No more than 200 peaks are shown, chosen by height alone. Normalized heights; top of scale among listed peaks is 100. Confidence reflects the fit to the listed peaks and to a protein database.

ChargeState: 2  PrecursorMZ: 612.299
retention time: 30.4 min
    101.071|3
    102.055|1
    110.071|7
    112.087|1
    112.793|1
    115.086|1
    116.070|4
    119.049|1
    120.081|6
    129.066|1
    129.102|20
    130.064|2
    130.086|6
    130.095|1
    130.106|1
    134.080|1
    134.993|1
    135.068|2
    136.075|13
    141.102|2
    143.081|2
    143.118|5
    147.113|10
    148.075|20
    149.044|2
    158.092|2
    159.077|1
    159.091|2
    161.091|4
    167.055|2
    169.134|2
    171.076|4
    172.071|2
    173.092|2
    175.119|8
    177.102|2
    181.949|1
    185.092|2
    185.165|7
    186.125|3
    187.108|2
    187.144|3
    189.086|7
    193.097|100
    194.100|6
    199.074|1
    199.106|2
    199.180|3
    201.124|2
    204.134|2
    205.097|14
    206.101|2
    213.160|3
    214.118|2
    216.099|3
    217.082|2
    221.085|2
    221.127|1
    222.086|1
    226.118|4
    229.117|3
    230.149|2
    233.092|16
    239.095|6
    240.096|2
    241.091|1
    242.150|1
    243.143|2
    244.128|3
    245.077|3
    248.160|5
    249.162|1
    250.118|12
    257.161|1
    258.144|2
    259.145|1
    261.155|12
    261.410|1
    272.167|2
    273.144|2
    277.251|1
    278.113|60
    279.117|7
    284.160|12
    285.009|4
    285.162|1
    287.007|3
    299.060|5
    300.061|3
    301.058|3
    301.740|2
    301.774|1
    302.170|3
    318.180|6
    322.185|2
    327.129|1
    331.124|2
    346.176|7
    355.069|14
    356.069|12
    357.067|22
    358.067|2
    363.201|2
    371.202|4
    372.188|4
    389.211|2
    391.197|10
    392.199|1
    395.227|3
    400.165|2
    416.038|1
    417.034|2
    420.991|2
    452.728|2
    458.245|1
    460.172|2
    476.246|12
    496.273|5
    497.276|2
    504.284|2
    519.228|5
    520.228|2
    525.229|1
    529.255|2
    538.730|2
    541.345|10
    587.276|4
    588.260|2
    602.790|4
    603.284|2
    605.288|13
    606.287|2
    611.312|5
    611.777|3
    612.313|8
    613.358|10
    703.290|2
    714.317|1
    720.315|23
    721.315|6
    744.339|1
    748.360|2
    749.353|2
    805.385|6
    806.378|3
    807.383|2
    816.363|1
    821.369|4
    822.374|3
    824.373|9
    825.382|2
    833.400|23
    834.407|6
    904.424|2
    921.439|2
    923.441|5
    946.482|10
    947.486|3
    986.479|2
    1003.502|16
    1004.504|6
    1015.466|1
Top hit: (cam)-YGLLDESQNK
Probability correct: 85%
Modified residues: carbamidomethylation on the N-terminus
Elemental formula: C52H82N14O20
Calculated monoisotopic mass: 1222.5830 Da
Share of listed intensity explained: 50%
Backbone bonds with an ion: 9 of 9
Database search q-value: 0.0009
Measured neutral mass: 1222.583 Da
Order not fixed by the main ion series: none
Assigned peaks: imm Q (101.071) | imm E (102.055) | y1-H2O (129.102) | y1-NH3 (130.086) | imm Y (136.075) | y1 (147.113) | ES-CO internal (189.086) | a1 (193.097) | a1 iso1 (194.100) | LD-CO internal (201.124) | SQ internal (216.099) | ES internal (217.082) | LD internal (229.117) | y2-H2O (243.143) | y2-NH3 (244.128) | DE internal (245.077) | a2 (250.118) | y2 (261.155) | b2 (278.113) | b2 iso1 (279.117) | a3 (363.201) | y3-H2O (371.202) | y3-NH3 (372.188) | y3 (389.211) | b3 (391.197) | b3 iso1 (392.199) | y4 (476.246) | b4 (504.284) | y5-H2O (587.276) | y5-NH3 (588.260) | y5 (605.288) | y5 iso1 (606.287) | y6-NH3 (703.290) | y6 (720.315) | y6 iso1 (721.315) | y7 (833.400) | y7 iso1 (834.407) | y8 (946.482) | y8 iso1 (947.486) | y9-NH3 (986.479) | y9 (1003.502) | y9 iso1 (1004.504)

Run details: The sample is from Arabidopsis thaliana. Sample details: material: 7-day-old seedling lysate. Enzyme used for proteolysis: trypsin. The peptides were measured on Q Exactive HF-X.